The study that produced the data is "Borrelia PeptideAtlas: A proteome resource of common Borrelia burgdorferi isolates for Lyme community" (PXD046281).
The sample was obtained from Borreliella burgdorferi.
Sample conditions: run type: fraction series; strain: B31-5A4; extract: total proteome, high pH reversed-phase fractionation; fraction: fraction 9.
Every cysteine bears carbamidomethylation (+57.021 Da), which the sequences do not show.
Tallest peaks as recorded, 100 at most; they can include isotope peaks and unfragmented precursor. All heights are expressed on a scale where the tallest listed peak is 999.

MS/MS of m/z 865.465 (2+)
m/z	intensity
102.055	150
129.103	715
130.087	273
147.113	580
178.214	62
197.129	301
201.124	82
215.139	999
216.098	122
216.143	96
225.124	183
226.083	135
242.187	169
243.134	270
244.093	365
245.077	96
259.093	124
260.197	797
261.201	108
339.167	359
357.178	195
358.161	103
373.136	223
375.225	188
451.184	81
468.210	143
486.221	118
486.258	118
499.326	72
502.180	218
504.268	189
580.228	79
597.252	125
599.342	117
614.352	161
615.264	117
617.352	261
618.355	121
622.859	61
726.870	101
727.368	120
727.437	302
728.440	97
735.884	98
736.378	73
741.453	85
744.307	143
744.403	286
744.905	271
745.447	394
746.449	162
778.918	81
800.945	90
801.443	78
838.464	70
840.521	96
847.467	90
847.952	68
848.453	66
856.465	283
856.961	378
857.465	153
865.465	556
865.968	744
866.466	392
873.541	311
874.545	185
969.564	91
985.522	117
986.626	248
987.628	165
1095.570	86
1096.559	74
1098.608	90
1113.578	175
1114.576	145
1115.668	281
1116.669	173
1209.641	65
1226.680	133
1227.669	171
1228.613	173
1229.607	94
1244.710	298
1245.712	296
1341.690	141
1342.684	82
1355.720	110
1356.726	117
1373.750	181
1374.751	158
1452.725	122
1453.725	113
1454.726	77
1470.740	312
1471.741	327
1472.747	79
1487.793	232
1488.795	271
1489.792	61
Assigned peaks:
147.113	y1
260.197	y2
375.225	y3
504.268	y4
617.352	y5
745.447	y6
873.541	y7
986.626	y8
1115.668	y9
1244.710	y10
622.859	y10^2
1373.750	y11
1487.793	y12
744.403	y12^2
800.945	y13^2
243.134	b2
357.178	b3
486.221	b4
615.264	b5
744.307	b6
1113.578	b9
1355.720	b11
1470.740	b12
129.103	y1-H2O
130.087	y1-NH3
242.187	y2-H2O
486.258	y4-H2O
599.342	y5-H2O
727.437	y6-H2O
614.352	y10-NH3^2
1356.726	y11-NH3
225.124	b2-H2O
339.167	b3-H2O
468.210	b4-H2O
597.252	b5-H2O
1095.570	b9-H2O
1096.559	b9-NH3
1209.641	b10-NH3
1452.725	b12-H2O
726.870	b12-H2O^2
102.055	a1
215.139	a2
856.465	precursor-H2O^2
856.961	precursor-NH3^2
865.465	precursor^2
216.098	int. NE-CO
226.083	int. NE-H2O
244.093	int. NE
245.077	int. EN(+0.98)
259.093	int. EE
358.161	int. LEN(+0.98)
373.136	int. NEE
499.326	int. ELKK
502.180	int. NEEE
216.143	a2 13C
261.201	y2 13C
618.355	y5 13C
727.368	b12-H2O^2 13C
728.440	y6-H2O 13C
744.905	y12^2 13C
746.449	y6 13C
801.443	y13^2 13C
857.465	precursor-NH3^2 13C
865.968	precursor^2 13C
866.466	precursor^2 13C2
874.545	y7 13C
987.628	y8 13C
1114.576	b9 13C
1116.669	y9 13C
1245.712	y10 13C
1374.751	y11 13C
1453.725	b12-H2O 13C
1454.726	b12-H2O 13C2
1471.741	b12 13C
1472.747	b12 13C2
1488.795	y12 13C
1489.792	y12 13C2
Shortlist: {"EINEEELKKLEN(+0.98)IK": 0.99}
Calculated monoisotopic mass: 1728.9145 Da; Share of listed intensity explained: 88%; Backbone bonds with an ion: 13 of 13; Precursor neutral mass: 1728.915 Da